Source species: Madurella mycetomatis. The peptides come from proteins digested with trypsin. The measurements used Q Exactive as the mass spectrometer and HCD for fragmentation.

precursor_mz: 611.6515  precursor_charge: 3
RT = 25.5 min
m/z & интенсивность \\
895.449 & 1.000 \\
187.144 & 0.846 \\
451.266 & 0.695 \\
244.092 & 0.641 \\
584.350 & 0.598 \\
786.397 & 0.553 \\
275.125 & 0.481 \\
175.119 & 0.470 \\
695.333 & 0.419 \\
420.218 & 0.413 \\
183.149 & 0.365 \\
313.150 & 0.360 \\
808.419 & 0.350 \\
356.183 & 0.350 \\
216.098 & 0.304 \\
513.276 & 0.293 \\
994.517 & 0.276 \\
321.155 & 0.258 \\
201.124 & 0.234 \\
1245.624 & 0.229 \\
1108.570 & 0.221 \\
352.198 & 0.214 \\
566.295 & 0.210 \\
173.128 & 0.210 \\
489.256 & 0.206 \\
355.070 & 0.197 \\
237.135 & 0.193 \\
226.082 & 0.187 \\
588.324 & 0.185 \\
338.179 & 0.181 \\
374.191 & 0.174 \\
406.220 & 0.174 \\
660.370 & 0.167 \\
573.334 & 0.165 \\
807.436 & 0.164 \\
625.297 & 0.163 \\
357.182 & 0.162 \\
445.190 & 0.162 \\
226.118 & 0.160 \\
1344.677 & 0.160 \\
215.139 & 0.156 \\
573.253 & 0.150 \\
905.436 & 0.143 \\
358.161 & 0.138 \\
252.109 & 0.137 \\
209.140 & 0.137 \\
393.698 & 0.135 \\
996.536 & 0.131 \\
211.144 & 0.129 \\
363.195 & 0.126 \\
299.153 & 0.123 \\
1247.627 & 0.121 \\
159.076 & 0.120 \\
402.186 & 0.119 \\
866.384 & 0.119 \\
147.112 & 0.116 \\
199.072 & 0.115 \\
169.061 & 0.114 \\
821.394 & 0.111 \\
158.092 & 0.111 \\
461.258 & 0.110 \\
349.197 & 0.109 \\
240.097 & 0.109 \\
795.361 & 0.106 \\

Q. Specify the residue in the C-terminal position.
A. Arginine (R)

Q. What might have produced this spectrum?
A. TIHHVHNVSLEDIYR (confidence 99%)

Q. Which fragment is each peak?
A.
  158.092 y1-NH3
  173.128 SL-CO internal
  175.119 y1
  187.144 a2
  201.124 SL internal
  209.140 HV-CO internal
  215.139 b2
  237.135 HV internal
  252.109 HN internal
  275.125 HH internal
  321.155 y2-NH3
  338.179 y2
  352.198 b3
  358.161 LED internal
  363.195 b6++
  374.191 HHV internal
  420.218 b7++
  445.190 SLED internal
  451.266 y3
  461.258 a4
  489.256 b4
  566.295 y4
  588.324 b5
  695.333 y5
  808.419 y6
  821.394 b14-NH3++
  895.449 y7
  994.517 y8
  1108.570 y9
  1245.624 y10
  1344.677 y11

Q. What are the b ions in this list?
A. b2, b3, b4, b5, b6 and b7.

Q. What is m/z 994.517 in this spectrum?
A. Ion: y8. m/z: 994.517. Corresponds to the last 8 residues (VSLEDIYR), charge 1+.

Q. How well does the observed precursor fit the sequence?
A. The calculated value is m/z 611.6516, and the resulting error is -0.1 ppm.